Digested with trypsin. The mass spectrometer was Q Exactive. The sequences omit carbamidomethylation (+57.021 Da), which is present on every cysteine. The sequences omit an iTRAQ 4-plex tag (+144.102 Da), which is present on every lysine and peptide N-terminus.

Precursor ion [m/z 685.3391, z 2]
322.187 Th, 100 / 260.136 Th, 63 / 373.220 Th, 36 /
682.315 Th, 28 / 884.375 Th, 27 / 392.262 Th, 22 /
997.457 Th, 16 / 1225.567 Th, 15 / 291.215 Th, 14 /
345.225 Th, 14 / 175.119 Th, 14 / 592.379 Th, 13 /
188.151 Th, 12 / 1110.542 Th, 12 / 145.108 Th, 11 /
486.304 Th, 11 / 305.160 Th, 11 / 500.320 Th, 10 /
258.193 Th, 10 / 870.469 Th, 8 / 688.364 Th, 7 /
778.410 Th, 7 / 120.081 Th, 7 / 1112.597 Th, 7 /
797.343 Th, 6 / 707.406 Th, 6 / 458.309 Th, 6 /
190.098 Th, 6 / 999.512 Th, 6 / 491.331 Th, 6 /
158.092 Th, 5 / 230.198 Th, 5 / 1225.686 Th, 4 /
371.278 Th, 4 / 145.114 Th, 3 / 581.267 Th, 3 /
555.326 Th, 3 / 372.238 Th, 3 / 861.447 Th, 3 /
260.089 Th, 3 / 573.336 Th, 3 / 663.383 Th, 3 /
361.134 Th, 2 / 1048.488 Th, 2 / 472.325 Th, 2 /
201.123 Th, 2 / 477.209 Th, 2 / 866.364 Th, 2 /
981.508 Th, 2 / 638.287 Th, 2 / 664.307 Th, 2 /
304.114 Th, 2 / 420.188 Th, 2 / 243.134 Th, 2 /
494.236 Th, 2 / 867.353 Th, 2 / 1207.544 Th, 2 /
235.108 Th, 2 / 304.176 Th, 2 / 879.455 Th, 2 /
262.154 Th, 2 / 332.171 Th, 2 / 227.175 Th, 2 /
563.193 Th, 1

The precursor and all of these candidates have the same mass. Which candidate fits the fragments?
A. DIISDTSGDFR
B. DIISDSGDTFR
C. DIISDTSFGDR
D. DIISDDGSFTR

Choose A, DIISDTSGDFR. Matches (b and y ions) = 15 for A, 13 for B, 13 for C and 11 for D.

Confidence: secure
Labelled peaks:
immonium F	120.081
tag ion	145.108
y1-NH3	158.092
y1	175.119
internal IS	201.123
internal II	227.175
internal SGD	260.089
b1	260.136
internal SDT	304.114
y2-H2O	304.176
y2-NH3	305.160
y2	322.187
a2	345.225
internal DTSG	361.134
b2	373.220
y3-NH3	420.188
a3	458.309
y4-NH3	477.209
b3	486.304
y4	494.236
b4-H2O	555.326
b4	573.336
y5	581.267
y6-H2O	664.307
y6	682.315
b5	688.364
y7	797.343
y8-H2O	866.364
y8-NH3	867.353
y8	884.375
y9	997.457
b9	1048.488
y10	1110.542